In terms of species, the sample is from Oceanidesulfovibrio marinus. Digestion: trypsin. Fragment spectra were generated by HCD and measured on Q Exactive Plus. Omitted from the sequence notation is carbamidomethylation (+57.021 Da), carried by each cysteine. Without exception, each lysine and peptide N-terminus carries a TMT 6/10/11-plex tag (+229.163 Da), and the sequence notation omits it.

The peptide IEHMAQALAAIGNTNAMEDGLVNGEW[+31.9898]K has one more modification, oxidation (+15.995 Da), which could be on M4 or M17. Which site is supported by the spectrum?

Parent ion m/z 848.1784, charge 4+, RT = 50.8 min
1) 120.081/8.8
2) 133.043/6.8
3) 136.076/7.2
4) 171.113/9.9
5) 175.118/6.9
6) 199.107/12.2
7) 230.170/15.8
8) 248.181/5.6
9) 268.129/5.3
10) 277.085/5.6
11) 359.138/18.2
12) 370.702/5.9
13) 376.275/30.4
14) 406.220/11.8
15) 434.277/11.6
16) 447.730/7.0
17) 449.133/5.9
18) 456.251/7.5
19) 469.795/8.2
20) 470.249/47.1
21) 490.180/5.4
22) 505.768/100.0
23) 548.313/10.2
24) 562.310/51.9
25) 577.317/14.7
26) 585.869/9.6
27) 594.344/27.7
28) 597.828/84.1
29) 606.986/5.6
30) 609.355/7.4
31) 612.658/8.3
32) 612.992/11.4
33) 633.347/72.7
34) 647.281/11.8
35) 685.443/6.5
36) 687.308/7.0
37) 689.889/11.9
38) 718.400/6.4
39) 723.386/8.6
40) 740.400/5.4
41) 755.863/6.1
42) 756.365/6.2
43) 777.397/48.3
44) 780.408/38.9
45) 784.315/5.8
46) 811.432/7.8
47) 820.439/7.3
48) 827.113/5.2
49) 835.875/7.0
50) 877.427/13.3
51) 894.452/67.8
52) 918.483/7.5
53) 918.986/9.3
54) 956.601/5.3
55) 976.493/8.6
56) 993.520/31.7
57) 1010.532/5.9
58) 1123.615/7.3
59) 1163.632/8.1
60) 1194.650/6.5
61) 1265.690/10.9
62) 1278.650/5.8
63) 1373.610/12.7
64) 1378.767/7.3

The peptide is IEHMAQALAAIGNTNAM[+15.9949]EDGLVNGEW[+31.9898]K; the site is M17. M17 accounts for b7++ at 505.768, b9++ at 597.828 and b10++ at 633.347, which M4 cannot do.

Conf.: probable, 90%
Peaks accounted for:
* 171.113 = int. IG
* 230.170 = tag ion
* 277.085 = int. M[+15.9949]E
* 370.702 = b4++
* 376.275 = y1+
* 406.220 = b5++
* 447.730 = y5++
* 449.133 = int. M[+15.9949]EDG
* 470.249 = b6++
* 505.768 = b7++
* 562.310 = b8++
* 577.317 = y2-NH3+
* 594.344 = y2+
* 597.828 = b9++
* 609.355 = b3+
* 633.347 = b10++
* 689.889 = b11++
* 718.400 = b12++
* 723.386 = y3+
* 740.400 = b4+
* 780.408 = y4+
* 811.432 = b5+
* 877.427 = y5-NH3+
* 894.452 = y5+
* 918.483 = b16++
* 918.986 = b16++ M+1
* 976.493 = y6-NH3+
* 993.520 = y6+
* 1010.532 = b7+
* 1123.615 = b8+
* 1163.632 = y8+
* 1194.650 = b9+
* 1265.690 = b10+
* 1278.650 = y9+
* 1378.767 = b11+